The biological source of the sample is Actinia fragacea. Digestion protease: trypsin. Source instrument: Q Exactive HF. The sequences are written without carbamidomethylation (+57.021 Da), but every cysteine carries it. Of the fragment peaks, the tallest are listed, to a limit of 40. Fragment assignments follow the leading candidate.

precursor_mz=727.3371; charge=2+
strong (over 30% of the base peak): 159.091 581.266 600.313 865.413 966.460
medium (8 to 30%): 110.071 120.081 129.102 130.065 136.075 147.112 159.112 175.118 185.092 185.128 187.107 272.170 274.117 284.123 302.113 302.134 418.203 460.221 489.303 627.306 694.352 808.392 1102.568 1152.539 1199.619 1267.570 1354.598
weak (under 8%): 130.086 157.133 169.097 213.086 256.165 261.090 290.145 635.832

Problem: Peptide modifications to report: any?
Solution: No, none to report.

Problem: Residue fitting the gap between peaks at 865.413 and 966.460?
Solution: The observed gap, 101.047, agrees with the residue mass of threonine (T), 101.048.

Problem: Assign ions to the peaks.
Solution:
175.118,y1 +R
290.145,y2 +D
418.203,y3 +Q
581.266,y4 +Y
694.352,y5 +I
808.392,y6 +N
865.413,y7 +G
966.460,y8 +T
1152.539,y9 +W
1267.570,y10 +D
1354.598,y11 +S
187.107,b2 +VS
302.134,b3 +D
169.097,b2-H2O
284.123,b3-H2O
159.112,a2
274.117,int(DW-CO)
302.113,int(DW)
136.075,immonium Y
159.091,immonium W

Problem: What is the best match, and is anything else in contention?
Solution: VSDWTGNIYQDR
ID confidence: 99%
Alternative assignments: none in contention

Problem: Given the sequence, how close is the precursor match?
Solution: The error is -2.6 ppm, given a calculated m/z of 727.3390.

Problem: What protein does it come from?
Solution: Eukaryotic translation initiation factor 3 subunit D (LOC116299508, A0A6P8I609, Actinia tenebrosa), residues 45 to 56.

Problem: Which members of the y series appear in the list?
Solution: y1, y2, y3, y4, y5, y6, y7, y8, y9, y10 and y11.